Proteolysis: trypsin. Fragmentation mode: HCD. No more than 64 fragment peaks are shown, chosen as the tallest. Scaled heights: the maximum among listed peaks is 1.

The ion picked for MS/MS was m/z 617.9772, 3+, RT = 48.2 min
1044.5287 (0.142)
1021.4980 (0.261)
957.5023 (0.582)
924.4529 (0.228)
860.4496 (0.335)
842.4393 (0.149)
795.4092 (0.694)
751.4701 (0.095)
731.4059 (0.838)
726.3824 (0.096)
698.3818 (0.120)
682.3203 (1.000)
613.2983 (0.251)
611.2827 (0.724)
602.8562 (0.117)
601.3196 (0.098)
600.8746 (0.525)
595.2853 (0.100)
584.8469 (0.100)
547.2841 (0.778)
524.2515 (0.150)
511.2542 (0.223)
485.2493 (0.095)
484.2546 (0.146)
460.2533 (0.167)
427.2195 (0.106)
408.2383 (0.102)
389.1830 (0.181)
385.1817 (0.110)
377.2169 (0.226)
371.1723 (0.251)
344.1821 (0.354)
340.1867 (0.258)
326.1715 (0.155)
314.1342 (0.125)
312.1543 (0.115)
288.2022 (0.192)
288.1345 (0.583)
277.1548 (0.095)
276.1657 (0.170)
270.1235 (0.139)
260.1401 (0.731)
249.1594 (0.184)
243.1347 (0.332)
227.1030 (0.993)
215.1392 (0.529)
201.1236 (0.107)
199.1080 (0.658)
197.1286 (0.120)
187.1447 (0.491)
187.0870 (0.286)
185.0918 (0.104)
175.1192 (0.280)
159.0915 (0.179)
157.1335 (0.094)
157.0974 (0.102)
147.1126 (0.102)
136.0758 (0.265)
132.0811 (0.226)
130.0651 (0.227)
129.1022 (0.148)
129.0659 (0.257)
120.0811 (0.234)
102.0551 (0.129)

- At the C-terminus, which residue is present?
  R = arginine.

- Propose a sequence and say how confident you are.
  1. TWTLELSPELASM(+15.99)TTR (99%)

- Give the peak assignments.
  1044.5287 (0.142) y10-CH4SO
1021.4980 (0.261) y9
957.5023 (0.582) y9-CH4SO
924.4529 (0.228) y8
860.4496 (0.335) y8-CH4SO
842.4393 (0.149) n/a
795.4092 (0.694) y7
751.4701 (0.095) n/a
731.4059 (0.838) y7-CH4SO
726.3824 (0.096) b6-H2O
698.3818 (0.120) n/a
682.3203 (1.000) y6
613.2983 (0.251) b5-H2O
611.2827 (0.724) y5
602.8562 (0.117) n/a
601.3196 (0.098) n/a
600.8746 (0.525) n/a
595.2853 (0.100) n/a
584.8469 (0.100) n/a
547.2841 (0.778) y5-CH4SO
524.2515 (0.150) y4
511.2542 (0.223) y9 2+
485.2493 (0.095) n/a
484.2546 (0.146) b4-H2O
460.2533 (0.167) y4-CH4SO
427.2195 (0.106) internal ELSP
408.2383 (0.102) n/a
389.1830 (0.181) b3
385.1817 (0.110) n/a
377.2169 (0.226) y3
371.1723 (0.251) b3-H2O
344.1821 (0.354) internal TLE
340.1867 (0.258) internal PEL
326.1715 (0.155) internal TLE-H2O
314.1342 (0.125) internal SPE
312.1543 (0.115) n/a
288.2022 (0.192) n/a
288.1345 (0.583) b2
277.1548 (0.095) n/a
276.1657 (0.170) y2
270.1235 (0.139) b2-H2O
260.1401 (0.731) a2
249.1594 (0.184) n/a
243.1347 (0.332) n/a
227.1030 (0.993) n/a
215.1392 (0.529) n/a
201.1236 (0.107) n/a
199.1080 (0.658) n/a
197.1286 (0.120) n/a
187.1447 (0.491) n/a
187.0870 (0.286) n/a
185.0918 (0.104) n/a
175.1192 (0.280) y1
159.0915 (0.179) immonium W
157.1335 (0.094) n/a
157.0974 (0.102) n/a
147.1126 (0.102) n/a
136.0758 (0.265) n/a
132.0811 (0.226) n/a
130.0651 (0.227) n/a
129.1022 (0.148) n/a
129.0659 (0.257) n/a
120.0811 (0.234) n/a
102.0551 (0.129) immonium E

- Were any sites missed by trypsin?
  Zero.

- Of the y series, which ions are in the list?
  y1, y2, y3, y4, y5, y6, y7, y8 and y9.

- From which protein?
  Nuclear pore complex protein Nup205 (NUP205, Q92621), residues 157 to 172.

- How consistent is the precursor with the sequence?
  The calculated m/z is 617.9767, so the error is +0.7 ppm.